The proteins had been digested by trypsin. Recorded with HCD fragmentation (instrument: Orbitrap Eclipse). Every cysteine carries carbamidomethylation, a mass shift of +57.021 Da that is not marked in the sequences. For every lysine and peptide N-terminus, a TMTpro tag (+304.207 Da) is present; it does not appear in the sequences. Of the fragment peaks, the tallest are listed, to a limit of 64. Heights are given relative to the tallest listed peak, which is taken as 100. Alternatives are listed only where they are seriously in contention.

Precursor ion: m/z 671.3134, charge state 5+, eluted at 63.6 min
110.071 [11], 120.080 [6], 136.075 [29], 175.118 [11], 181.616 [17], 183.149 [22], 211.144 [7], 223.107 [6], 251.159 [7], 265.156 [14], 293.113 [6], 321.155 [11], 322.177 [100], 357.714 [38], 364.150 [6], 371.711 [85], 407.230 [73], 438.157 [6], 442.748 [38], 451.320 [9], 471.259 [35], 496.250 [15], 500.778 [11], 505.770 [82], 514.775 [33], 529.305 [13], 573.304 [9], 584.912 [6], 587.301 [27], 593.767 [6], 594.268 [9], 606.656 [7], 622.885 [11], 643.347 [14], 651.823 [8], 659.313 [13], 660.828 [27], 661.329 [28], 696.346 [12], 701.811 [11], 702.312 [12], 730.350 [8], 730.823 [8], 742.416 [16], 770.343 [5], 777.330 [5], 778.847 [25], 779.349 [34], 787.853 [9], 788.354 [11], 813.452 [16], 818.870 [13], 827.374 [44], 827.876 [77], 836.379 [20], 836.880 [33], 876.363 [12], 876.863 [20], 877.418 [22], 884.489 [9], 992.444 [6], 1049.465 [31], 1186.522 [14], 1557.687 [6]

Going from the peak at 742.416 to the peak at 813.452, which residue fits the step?
The difference is 71.036, which corresponds to alanine (A), residue mass 71.037.

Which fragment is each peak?
y1 (175.118), y4 (496.250), y5 (659.313), y6 (730.350), y7 (877.418), y8 (992.444), y9 (1049.465), y10 (1186.522), y10++ (593.767), y15++ (876.363), b2 (529.305), b2++ (265.156), b3 (643.347), b3++ (322.177), b4 (742.416), b4++ (371.711), b5 (813.452), b5++ (407.230), b6 (884.489), b6++ (442.748), b7++ (471.259), b8++ (514.775), b10++ (660.828), b11++ (696.346), y2-NH3 (321.155), y12-H3PO4++ (701.811), y14-H3PO4++ (778.847), y15-H3PO4++ (827.374), b8-H2O++ (505.770), b9-H2O++ (587.301), b10-H2O++ (651.823), internal PL-CO (183.149), internal PL (211.144), internal YE (293.113), internal YEA (364.150), H immonium (110.071), F immonium (120.080), Y immonium (136.075), y10++ iso1 (594.268), b10++ iso1 (661.329), y12-H3PO4++ iso1 (702.312), y14-H3PO4++ iso1 (779.349), y15-H3PO4++ iso1 (827.876), y15++ iso1 (876.863)

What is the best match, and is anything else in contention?
1. SHNVAAGSYEAPLPPGS(+79.97)FHGDFAYGTYR [98%]